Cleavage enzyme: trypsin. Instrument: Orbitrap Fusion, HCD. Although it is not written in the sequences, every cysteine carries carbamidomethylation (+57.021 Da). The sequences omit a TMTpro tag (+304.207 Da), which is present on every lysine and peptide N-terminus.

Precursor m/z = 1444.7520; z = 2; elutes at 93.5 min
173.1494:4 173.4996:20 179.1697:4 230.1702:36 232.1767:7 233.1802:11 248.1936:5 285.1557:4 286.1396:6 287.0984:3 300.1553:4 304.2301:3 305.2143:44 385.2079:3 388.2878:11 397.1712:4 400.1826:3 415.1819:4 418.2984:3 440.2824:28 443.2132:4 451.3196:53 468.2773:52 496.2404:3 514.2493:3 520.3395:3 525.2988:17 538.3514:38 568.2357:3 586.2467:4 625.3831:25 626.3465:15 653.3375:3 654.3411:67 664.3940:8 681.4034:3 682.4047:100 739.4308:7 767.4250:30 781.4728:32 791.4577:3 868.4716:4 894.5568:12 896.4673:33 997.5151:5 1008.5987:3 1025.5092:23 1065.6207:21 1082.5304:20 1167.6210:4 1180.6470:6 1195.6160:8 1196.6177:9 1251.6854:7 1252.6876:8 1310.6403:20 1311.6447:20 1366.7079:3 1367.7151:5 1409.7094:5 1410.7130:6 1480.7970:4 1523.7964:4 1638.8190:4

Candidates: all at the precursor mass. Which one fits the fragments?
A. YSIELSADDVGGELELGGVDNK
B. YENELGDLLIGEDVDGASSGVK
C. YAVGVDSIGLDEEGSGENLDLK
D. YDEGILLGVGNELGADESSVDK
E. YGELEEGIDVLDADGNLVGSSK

Answer E: YGELEEGIDVLDADGNLVGSSK.

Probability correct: 99%
Assigned peaks: 285.16 (int GNL) | 286.14 (int GID) | 287.10 (int DGN) | 300.16 (int GEL) | 305.21 (whole tag) | 385.21 (int GIDV) | 400.18 (int DGNL) | 415.18 (int EGID) | 440.28 (a1) | 443.21 (int DVLD) | 451.32 (y1) | 468.28 (b1) | 520.34 (y2-H2O) | 525.30 (b2) | 538.35 (y2) | 625.38 (y3) | 626.35 (a3) | 654.34 (b3) | 664.39 (y4-H2O) | 682.40 (y4) | 739.43 (a4) | 767.43 (b4) | 781.47 (y5) | 868.47 (a5) | 894.56 (y6) | 896.47 (b5) | 997.52 (a6) | 1008.60 (y7) | 1025.51 (b6) | 1065.62 (y8) | 1082.53 (b7) | 1167.62 (a8) | 1180.65 (y9) | 1195.62 (b8) | 1196.62 (b8+i) | 1251.69 (y10) | 1252.69 (y10+i) | 1310.64 (b9) | 1311.64 (b9+i) | 1366.71 (y11) | 1367.72 (y11+i) | 1409.71 (b10) | 1410.71 (b10+i)